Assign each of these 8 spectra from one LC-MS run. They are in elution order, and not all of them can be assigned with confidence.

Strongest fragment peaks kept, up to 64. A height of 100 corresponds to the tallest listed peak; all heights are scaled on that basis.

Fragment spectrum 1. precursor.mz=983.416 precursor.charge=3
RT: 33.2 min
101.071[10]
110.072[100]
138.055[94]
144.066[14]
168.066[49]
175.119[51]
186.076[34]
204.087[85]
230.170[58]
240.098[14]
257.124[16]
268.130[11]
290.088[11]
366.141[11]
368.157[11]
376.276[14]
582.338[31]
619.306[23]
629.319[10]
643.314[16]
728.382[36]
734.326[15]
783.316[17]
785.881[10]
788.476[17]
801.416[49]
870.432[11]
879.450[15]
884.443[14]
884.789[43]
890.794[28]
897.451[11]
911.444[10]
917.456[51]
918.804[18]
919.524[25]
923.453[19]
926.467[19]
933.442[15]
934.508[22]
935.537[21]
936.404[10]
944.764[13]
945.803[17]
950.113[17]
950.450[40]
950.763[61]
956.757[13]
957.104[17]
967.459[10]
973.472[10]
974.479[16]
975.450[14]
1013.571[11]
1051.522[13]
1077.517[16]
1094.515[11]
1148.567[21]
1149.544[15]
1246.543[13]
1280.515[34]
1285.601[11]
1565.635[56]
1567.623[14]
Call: [TMT6plex]-SSS[Phospho]SVTTSEAHPSTPC[Carbamidomethyl]SSDDSDLER
Confidence: 25%
Could also be: [TMT6plex]-S[Phospho]SSSVTTSEAHPSTPC[Carbamidomethyl]SSDDSDLER (25%); [TMT6plex]-SSSS[Phospho]VTTSEAHPSTPC[Carbamidomethyl]SSDDSDLER (20%); [TMT6plex]-SS[Phospho]SSVTTSEAHPSTPC[Carbamidomethyl]SSDDSDLER (20%)
These differ only in where the modification sits.
Labelled peaks (first sequence):
110.072 imm H
175.119 y(1)
230.170 tag ion
619.306 y(5)
643.314 b(11)-H3PO4^2
734.326 y(6)
783.316 y(14)^2
785.881 b(14)-H3PO4^2
936.404 y(8)
950.763 precursor-H3PO4^3
1077.517 b(9)-H3PO4
1148.567 b(10)-H3PO4
1246.543 b(10)
1280.515 y(11)
1285.601 b(11)-H3PO4
1565.635 y(14)

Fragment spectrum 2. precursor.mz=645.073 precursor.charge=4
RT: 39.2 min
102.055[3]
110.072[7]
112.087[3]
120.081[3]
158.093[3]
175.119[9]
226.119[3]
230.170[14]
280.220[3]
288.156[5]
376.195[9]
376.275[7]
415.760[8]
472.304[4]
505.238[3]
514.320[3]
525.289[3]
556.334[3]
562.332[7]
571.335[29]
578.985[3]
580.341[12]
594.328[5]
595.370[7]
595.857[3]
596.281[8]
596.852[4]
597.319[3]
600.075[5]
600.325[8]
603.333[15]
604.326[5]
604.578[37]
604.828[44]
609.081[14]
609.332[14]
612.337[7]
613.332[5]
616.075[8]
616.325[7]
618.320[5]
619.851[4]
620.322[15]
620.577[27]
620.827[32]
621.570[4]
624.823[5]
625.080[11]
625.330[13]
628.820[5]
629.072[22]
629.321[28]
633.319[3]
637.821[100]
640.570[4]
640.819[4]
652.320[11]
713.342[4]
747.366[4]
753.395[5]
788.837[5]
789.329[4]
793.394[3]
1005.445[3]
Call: [TMT6plex]-K[TMT6plex]S[Phospho]SSLM[Oxidation]DIREEELEGGSR
Confidence: 35%
Could also be: [TMT6plex]-K[TMT6plex]SSS[Phospho]LM[Oxidation]DIREEELEGGSR (30%); [TMT6plex]-K[TMT6plex]SS[Phospho]SLM[Oxidation]DIREEELEGGSR (30%)
These differ only in where the modification sits.
Labelled peaks (first sequence):
102.055 imm E
112.087 imm R-NH3
158.093 y(1)-NH3
175.119 y(1)
230.170 tag ion
288.156 internal SSL
376.195 y(4)
415.760 b(4)-H3PO4^2
472.304 b(5)-H3PO4^2
505.238 y(5)
603.333 b(7)-H3PO4^2
618.320 y(6)
620.577 precursor-H3PO4^4
620.827 precursor-H3PO4^4 13C
628.820 y(11)-H2O^2
629.072 precursor-CH4SO^4
629.321 precursor-CH4SO^4 13C
637.821 y(11)^2
640.570 precursor-H2O^4
640.819 precursor-NH3^4
652.320 b(7)^2
747.366 y(7)
1005.445 y(9)

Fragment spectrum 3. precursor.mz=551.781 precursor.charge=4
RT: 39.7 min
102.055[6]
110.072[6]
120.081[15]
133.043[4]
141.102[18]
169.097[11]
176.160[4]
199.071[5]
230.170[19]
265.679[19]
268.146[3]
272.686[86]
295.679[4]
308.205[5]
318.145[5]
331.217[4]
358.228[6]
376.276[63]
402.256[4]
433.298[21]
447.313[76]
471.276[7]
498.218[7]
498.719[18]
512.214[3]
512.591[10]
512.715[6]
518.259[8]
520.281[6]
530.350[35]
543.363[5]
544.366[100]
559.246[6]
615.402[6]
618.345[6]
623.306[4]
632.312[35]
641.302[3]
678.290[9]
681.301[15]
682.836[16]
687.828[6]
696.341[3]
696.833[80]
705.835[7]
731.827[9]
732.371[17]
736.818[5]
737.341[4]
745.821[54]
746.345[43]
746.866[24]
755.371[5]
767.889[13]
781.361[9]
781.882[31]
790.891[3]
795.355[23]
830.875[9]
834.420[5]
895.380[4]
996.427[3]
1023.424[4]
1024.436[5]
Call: [TMT6plex]-TAS[Phospho]FSESRADEVAPAK[TMT6plex]
Confidence: 75%
Could also be: [TMT6plex]-TASFS[Phospho]ESRADEVAPAK[TMT6plex] (15%)
These differ only in where the modification sits.
Labelled peaks (first sequence):
102.055 imm E
120.081 imm F
141.102 internal AP-CO
169.097 internal AP
230.170 tag ion
272.686 y(3)^2
308.205 y(4)^2
331.217 b(1)
376.276 y(1)
402.256 b(2)
447.313 y(2)
471.276 b(3)-H3PO4
544.366 y(3)
615.402 y(4)
618.345 b(4)-H3PO4
632.312 b(10)-H3PO4^2
681.301 b(10)^2
696.833 b(11)-H3PO4^2
736.818 b(11)-H2O^2
745.821 b(11)^2
781.882 b(13)-H3PO4^2
795.355 b(12)^2
830.875 b(13)^2
834.420 b(6)-H3PO4

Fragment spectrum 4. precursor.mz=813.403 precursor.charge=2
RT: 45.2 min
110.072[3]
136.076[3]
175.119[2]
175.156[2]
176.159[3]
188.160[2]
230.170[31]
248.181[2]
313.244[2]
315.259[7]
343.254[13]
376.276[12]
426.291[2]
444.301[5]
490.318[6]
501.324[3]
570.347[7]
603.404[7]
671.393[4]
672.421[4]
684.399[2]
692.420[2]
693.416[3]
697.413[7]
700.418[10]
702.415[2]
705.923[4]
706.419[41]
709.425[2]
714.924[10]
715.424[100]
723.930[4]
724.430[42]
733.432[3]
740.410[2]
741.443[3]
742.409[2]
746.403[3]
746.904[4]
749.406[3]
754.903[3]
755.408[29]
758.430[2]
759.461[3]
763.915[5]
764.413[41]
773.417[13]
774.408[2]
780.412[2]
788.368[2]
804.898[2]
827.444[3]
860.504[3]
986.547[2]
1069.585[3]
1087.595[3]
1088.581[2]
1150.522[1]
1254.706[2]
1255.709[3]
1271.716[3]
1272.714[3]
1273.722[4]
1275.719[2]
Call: [TMT6plex]-LTGS[Phospho]TSS[Phospho]LNK[TMT6plex]
Confidence: 95%
Could also be: none
Formula: C57[13C]8H116N14[15N]2O27P2
Labelled peaks:
230.170 tag ion
315.259 a(1)
343.254 b(1)
376.276 y(1)
426.291 b(2)-H2O
444.301 b(2)
490.318 y(2)
501.324 b(3)
570.347 b(4)-H3PO4
603.404 y(3)
671.393 b(5)-H3PO4
672.421 y(4)-H3PO4
758.430 b(6)-H3PO4
759.461 y(5)-H3PO4
764.413 precursor-H3PO4^2
860.504 y(6)-H3PO4

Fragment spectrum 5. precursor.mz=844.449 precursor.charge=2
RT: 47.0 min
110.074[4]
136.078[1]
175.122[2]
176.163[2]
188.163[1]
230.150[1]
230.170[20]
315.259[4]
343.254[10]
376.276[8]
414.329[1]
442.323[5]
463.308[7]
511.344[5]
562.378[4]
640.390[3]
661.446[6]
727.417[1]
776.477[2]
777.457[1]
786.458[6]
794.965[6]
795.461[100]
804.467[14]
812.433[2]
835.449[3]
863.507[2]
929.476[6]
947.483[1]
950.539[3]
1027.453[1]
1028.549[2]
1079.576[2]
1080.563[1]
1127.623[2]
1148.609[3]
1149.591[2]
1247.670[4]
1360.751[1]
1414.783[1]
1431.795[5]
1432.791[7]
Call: [TMT6plex]-LVS[Phospho]ESSDVVSK[TMT6plex]
Confidence: 99%
Could also be: none
Formula: C64[13C]8H125N14[15N]2O27P | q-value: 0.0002
Labelled peaks:
230.170 tag ion
315.259 a(1)
343.254 b(1)
376.276 y(1)
414.329 a(2)
442.323 b(2)
463.308 y(2)
511.344 b(3)-H3PO4
562.378 y(3)
640.390 b(4)-H3PO4
661.446 y(4)
727.417 b(5)-H3PO4
776.477 y(5)
795.461 precursor-H3PO4^2
835.449 precursor-H2O^2
863.507 y(6)
929.476 b(7)-H3PO4
950.539 y(7)
1027.453 b(7)
1028.549 b(8)-H3PO4
1079.576 y(8)
1127.623 b(9)-H3PO4
1148.609 y(9)-H3PO4
1247.670 y(10)-H3PO4

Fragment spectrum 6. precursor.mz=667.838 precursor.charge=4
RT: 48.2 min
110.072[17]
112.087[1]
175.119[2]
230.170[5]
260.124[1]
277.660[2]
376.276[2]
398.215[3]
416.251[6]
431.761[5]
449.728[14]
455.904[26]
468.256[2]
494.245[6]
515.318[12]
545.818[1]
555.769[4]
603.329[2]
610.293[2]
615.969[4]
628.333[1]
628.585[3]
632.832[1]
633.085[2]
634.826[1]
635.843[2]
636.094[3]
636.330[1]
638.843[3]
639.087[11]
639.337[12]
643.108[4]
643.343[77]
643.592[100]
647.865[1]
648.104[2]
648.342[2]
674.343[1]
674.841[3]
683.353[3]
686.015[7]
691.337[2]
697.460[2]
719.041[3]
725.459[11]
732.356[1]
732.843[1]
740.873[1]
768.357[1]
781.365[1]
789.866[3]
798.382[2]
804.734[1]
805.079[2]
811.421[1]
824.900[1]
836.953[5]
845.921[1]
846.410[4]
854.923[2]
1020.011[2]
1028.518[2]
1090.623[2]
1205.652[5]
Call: [TMT6plex]-WVPLHLDDVRPDSQERPGS[Phospho]R
Confidence: 85%
Could also be: [TMT6plex]-WVPLHLDDVRPDS[Phospho]QERPGSR (15%)
These differ only in where the modification sits.
Formula: C110[13C]4H180N34[15N]O37P | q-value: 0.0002
Labelled peaks (first sequence):
110.072 imm H
112.087 imm R-NH3
175.119 y(1)
230.170 tag ion
277.660 y(5)-H3PO4^2
398.215 y(4)-H3PO4
416.251 b(1)
431.761 b(5)^2
449.728 y(8)-H3PO4^2
468.256 internal DVRP
515.318 b(2)
545.818 b(7)^2
555.769 y(10)-H3PO4^2
603.329 b(8)^2
643.343 precursor-H3PO4^4
643.592 precursor-H3PO4^4 13C
683.353 y(6)-H3PO4
691.337 internal PLHLDD
697.460 a(4)
725.459 b(4)
740.873 y(13)-H3PO4^2
798.382 y(14)-H3PO4^2
811.421 y(7)-H3PO4
836.953 b(12)^2
854.923 y(15)-H3PO4^2
1028.518 y(18)-H3PO4^2
1090.623 b(7)
1205.652 b(8)

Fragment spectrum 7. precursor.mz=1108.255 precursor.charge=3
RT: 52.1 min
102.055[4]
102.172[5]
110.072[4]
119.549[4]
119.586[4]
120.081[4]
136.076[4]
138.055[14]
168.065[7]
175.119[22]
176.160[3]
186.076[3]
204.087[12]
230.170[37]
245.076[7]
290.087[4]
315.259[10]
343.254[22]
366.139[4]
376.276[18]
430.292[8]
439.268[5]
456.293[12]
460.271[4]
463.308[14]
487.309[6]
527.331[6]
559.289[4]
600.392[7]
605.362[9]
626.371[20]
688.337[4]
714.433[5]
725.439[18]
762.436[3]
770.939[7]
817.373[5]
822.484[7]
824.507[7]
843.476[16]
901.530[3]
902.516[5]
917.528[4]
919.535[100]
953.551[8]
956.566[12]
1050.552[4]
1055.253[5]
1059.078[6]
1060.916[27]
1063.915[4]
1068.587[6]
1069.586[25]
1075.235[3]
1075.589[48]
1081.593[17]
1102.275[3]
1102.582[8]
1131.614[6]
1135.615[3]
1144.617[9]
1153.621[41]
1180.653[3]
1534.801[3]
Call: [TMT6plex]-LSGINEIPRPFSPPVTSNTS[Phospho]PPPTAPLAR
Confidence: 95%
Could also be: none
Formula: C143[13C]4H238N38[15N]O46P | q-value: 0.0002
Labelled peaks:
102.055 imm E
120.081 imm F
175.119 y(1)
230.170 tag ion
315.259 a(1)
343.254 b(1)
439.268 y(4)-NH3
456.293 y(4)
460.271 y(9)^2
487.309 b(3)
527.331 y(5)
600.392 b(4)
605.362 b(9)^2
714.433 b(5)
725.439 y(7)
770.939 b(12)^2
822.484 y(8)
843.476 b(6)
901.530 y(9)-H2O
902.516 y(9)-NH3
917.528 b(15)^2
919.535 y(9)
956.566 b(7)
1068.587 b(18)^2
1075.589 precursor-H3PO4^3
1102.582 precursor-NH3^3
1153.621 b(20)-H3PO4^2

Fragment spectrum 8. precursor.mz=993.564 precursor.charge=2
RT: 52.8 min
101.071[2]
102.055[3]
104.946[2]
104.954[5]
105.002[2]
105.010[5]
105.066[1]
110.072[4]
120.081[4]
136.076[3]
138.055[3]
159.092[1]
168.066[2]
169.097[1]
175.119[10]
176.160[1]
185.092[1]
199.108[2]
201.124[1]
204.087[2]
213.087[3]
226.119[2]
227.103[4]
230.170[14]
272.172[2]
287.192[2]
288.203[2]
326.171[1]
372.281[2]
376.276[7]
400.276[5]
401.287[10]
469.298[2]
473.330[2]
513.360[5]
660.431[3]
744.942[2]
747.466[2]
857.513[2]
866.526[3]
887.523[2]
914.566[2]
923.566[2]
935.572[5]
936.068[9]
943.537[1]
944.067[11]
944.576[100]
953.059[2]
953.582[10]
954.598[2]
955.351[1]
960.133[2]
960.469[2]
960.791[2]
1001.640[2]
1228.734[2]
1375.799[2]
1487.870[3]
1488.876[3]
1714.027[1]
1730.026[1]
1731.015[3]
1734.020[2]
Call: [TMT6plex]-GLLFSAS[Phospho]K[TMT6plex]QDLLR
Confidence: 90%
Could also be: [TMT6plex]-GLLFS[Phospho]ASK[TMT6plex]QDLLR (5%)
These differ only in where the modification sits.
Formula: C81[13C]8H151N20[15N]2O26P | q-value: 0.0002
Labelled peaks (first sequence):
101.071 imm Q
120.081 imm F
175.119 y(1)
230.170 tag ion
287.192 b(1)
288.203 y(2)
372.281 a(2)
400.276 b(2)
401.287 y(3)
513.360 b(3)
660.431 b(4)
744.942 y(11)-H3PO4^2
747.466 b(5)
857.513 b(12)-H3PO4^2
887.523 b(7)-H3PO4
944.576 precursor-H3PO4^2
1001.640 y(6)
1228.734 y(9)-H3PO4
1375.799 y(10)-H3PO4
1487.870 b(10)-H3PO4
1488.876 y(11)-H3PO4
1714.027 b(12)-H3PO4

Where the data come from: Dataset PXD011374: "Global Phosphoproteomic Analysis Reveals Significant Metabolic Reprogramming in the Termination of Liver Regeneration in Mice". Material from Mus musculus was analysed. Conditions of this sample: material: liver; extract: phosphopeptides (IMAC enrichment). Proteins were digested with trypsin. Peptides were fragmented with HCD and the spectra were recorded on Q Exactive Plus.